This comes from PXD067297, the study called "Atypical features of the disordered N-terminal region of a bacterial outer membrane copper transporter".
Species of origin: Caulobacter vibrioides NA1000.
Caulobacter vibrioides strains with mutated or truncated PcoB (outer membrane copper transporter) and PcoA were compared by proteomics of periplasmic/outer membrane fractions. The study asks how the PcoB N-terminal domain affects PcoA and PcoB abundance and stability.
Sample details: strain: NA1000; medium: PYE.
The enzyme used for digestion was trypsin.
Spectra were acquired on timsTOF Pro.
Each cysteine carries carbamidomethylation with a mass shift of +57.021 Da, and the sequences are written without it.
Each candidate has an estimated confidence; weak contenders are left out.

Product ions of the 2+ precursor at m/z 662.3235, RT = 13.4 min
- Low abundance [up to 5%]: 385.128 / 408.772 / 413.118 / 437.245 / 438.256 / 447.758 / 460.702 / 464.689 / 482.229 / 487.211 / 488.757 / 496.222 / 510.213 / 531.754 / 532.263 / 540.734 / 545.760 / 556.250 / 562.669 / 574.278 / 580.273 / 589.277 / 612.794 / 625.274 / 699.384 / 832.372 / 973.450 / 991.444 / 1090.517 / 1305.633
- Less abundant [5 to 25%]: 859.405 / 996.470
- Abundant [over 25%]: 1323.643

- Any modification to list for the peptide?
  No, there is none to report.

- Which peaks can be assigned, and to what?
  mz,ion
699.384,y7
859.405,y8 +C
996.470,y9 +H
556.250,y10(2+) +D
612.794,y11(2+) +L
625.274,b5
460.702,b8(2+) +HAS
991.444,b9 +A
496.222,b9(2+)
1090.517,b10 +V
545.760,b10(2+)
589.277,b11(2+) +S
973.450,b9-18
487.211,b9-18(2+)
580.273,b11-18(2+)
1323.643,parent

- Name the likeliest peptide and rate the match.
  VLDHCHASAVSK, probability 99%

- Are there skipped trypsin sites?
  No missed cleavages.

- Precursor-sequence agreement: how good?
  Since the calculated m/z is 662.3273, the error works out to -5.8 ppm.

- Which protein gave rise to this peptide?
  DNA polymerase III subunit gamma/tau (dnaX, A0A0H3C6E2), residues 344 to 355.

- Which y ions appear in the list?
  y7, y8, y9, y10 and y11.